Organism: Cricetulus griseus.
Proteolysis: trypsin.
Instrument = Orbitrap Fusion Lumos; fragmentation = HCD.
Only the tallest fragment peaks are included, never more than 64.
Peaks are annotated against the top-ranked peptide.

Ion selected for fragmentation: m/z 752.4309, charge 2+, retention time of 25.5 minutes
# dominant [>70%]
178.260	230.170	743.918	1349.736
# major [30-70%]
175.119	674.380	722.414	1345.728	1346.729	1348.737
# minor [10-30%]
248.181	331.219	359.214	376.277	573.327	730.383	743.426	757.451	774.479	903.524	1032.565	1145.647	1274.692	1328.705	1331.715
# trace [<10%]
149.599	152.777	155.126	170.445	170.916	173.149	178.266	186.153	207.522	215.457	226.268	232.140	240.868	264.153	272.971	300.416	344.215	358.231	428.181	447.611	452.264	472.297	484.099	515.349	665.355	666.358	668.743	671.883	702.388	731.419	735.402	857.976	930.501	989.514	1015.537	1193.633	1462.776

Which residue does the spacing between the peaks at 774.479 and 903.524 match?
Between the peaks lies a gap of 129.045, matching glutamate (E), for which the residue mass is 129.043.

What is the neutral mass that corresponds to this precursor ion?
With 1.00728 as the proton mass, (m/z − 1.00728) × 2 = 1502.847 Da.

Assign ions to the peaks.
743.918 [precursor-NH3²⁺], 230.170 [whole tag], 175.119 [y1], 331.219 [a1], 1145.647 [y7], 359.214 [b1], 774.479 [y4], 1032.565 [y6], 573.327 [y7²⁺], 730.383 [b4], 743.426 [precursor-H2O²⁺], 903.524 [y5], 757.451 [y4-NH3], 1015.537 [y6-NH3], 472.297 [b2], 515.349 [y2-NH3], 702.388 [a4], 452.264 [y5²⁺]

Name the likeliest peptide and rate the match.
#1 (tmt)-EIEENQK(tmt)R - 0.95

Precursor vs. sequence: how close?
The computed m/z is 752.4302; the error is therefore +0.9 ppm.

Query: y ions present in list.
y1, y4, y5, y6 and y7.